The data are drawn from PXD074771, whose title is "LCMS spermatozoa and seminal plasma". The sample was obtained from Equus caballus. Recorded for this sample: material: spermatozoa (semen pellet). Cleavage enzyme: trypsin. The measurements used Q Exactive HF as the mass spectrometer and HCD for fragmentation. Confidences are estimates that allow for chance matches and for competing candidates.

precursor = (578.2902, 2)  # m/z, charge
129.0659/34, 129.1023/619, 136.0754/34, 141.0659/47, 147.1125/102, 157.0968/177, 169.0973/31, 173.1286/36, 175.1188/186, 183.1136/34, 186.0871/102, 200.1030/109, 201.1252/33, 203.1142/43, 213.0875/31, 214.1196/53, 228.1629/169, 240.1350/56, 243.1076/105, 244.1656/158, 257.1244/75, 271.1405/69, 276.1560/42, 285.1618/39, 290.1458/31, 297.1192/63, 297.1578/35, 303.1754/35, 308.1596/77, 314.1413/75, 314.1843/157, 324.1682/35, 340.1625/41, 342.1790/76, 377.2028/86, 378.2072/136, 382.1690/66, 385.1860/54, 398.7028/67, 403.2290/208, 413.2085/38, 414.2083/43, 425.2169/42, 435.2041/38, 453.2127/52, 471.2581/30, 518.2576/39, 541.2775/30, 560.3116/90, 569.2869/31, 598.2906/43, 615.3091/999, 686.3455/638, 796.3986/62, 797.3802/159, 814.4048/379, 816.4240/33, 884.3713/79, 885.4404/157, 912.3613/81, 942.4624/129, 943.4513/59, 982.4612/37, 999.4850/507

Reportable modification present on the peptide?
Nope.

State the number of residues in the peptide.
A total of 12 residues.

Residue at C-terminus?
R, arginine.

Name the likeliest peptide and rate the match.
GVGGAQAPDIDR (99%)

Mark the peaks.
int(GA) = 129.07, a2 = 129.10, b2 = 157.10, int(AP) = 169.10, y1 = 175.12, int(GGA) = 186.09, int(AQ) = 200.10, int(PD) = 213.09, b3 = 214.12, int(GAQ) = 257.12, b4 = 271.14, y2 = 290.15, int(QAP) = 297.16, a5 = 314.18, b5-H2O = 324.17, b5 = 342.18, y7-H2O++ = 398.70, y3 = 403.23, b6-NH3 = 453.21, y4 = 518.26, b7 = 541.28, p-H2O++ = 569.29, y5 = 615.31, y6 = 686.35, y7-H2O = 796.40, y7-NH3 = 797.38, y7 = 814.40, y8 = 885.44, y9 = 942.46, y10-NH3 = 982.46, y10 = 999.49

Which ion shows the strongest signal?
The signal at m/z 615.3091 is annotated y5: the last 5 residues (PDIDR), charge 1+.

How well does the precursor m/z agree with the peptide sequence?
The expected m/z is 578.2913, making the error -1.9 ppm.

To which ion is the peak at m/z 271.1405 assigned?
The ion b4 gives the peak at m/z 271.1405; it corresponds to the first 4 residues (GVGG), charge 1+.

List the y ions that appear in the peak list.
y1, y2, y3, y4, y5, y6, y7, y8, y9 and y10.